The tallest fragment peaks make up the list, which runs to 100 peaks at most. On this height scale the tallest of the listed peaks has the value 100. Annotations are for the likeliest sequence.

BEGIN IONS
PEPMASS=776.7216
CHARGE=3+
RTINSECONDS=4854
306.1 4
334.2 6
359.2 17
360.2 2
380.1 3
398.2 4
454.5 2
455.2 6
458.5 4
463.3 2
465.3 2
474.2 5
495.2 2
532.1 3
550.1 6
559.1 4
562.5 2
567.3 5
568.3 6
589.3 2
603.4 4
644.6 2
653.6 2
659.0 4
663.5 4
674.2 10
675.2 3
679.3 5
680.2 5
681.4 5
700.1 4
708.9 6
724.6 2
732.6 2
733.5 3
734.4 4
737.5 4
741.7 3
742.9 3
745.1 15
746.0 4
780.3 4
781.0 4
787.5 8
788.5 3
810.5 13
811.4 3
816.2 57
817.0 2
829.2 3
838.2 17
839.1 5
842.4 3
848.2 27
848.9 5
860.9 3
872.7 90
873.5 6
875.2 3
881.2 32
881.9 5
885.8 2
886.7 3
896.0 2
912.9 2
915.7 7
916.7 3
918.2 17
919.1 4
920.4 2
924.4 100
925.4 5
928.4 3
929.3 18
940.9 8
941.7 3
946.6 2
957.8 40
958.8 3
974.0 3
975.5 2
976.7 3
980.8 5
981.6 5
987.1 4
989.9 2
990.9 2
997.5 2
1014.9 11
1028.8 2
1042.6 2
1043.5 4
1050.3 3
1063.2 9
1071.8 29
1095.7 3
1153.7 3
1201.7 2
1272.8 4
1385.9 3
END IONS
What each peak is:
  359.2 y3+
  360.2 y3+ M+1
  474.2 y4+
  603.4 y5+
  674.2 y6+
  675.2 y6+ M+1
  745.1 y13++
  787.5 y7+
  788.5 y7+ M+1
  816.2 y15++
  872.7 y16++
  915.7 y8+
  916.7 y8+ M+1
  929.3 y17++
  957.8 y18++
  1014.9 y19++
  1028.8 y9+
  1071.8 y21++
Proposed sequence: GEGGNGLLAAMEEAIKIAEDPSR
Estimated probability: 0.99
Close rivals: none found
Calculated mass: 2327.1427 Da
Share of listed intensity explained: 41%
Bond coverage: 14 of 22
Neutral mass: 2327.143 Da
Stretches of unproven order: G1-E2, M11-A14, P21-R23

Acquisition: The study covers Mus musculus and Rattus norvegicus. The sample: material: brain membrane fraction; treatment: affinity purification with anti-GBRG2; method: Orbitrap Elite, CID top10. The protease here was trypsin. Fragment masses are of low resolution, good to about 0.5 m/z.